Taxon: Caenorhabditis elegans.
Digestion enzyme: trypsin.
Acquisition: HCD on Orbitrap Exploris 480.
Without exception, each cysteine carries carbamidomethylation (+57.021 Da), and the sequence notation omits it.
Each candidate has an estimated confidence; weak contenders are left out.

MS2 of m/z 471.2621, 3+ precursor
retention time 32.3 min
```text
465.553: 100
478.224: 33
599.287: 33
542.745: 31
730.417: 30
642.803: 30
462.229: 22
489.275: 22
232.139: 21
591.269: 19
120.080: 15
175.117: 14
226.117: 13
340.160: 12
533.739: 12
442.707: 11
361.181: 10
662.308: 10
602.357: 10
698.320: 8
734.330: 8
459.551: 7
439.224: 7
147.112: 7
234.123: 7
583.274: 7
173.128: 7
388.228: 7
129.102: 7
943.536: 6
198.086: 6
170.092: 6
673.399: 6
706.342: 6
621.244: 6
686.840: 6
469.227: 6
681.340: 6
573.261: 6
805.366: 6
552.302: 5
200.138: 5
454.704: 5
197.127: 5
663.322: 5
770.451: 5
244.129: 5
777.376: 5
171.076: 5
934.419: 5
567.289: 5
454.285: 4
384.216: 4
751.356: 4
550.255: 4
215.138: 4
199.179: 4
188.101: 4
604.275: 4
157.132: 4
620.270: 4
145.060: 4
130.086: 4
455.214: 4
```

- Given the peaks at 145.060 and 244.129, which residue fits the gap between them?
  The observed gap, 99.069, agrees with the residue mass of valine (V), 99.068.

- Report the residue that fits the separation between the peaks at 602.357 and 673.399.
  The residue mass of alanine (A) is 71.037, which matches the gap of 71.042.

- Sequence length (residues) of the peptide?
  Residue count: 14.

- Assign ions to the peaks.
  145.06 is b2, 175.12 is y1, 226.12 is b3-H2O, 244.13 is b3, 388.23 is y3, 489.28 is y4, 583.27 is b6, 602.36 is y5, 673.40 is y6, 730.42 is y7, 943.54 is y9

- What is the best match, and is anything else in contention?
  1. SGVPQNVGALTVNR (99%)

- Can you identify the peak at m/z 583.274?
  Assignment for m/z 583.274: b6, i.e. the first 6 residues (SGVPQN), charge 1+.

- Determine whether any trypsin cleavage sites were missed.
  No.

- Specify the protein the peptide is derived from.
  3-ketoacyl-CoA thiolase, mitochondrial (acaa-2, O45552), residues 76 to 89.

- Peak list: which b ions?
  b2, b3 and b6.